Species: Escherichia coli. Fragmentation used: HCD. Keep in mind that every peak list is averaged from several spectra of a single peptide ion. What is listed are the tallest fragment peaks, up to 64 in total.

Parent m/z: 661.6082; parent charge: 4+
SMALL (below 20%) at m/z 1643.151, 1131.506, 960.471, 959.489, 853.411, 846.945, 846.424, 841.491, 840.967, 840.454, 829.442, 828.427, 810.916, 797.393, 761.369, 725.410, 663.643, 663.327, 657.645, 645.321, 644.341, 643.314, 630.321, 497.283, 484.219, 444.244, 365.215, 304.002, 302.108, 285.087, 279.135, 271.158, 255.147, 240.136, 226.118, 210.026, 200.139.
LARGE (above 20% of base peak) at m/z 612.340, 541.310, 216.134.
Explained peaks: 444.244 y4; 612.340 y6; 725.410 y7; 541.310 b5; 271.158 b5++; 828.427 b8; 959.489 b9; 1131.506 b11; 630.321 b12++; 761.369 b14++; 810.916 b15++; 846.424 b16++; 255.147 y2-NH3; 240.136 int. APA; 829.442 b8 isotope
Candidate sequences:
1. AREALMGVMGDKYVVALNLAPATPR	90%
Modified residues: none; Calculated monoisotopic mass: 2642.4036 Da; Protein: Protein translocase subunit SecD (secD, P0AG90); Residues: 87-111; Order not fixed by the main ion series: A1-L5, M6-V8, G10-D11, Y13-V14, L17-N18, A20-P21, A22-R25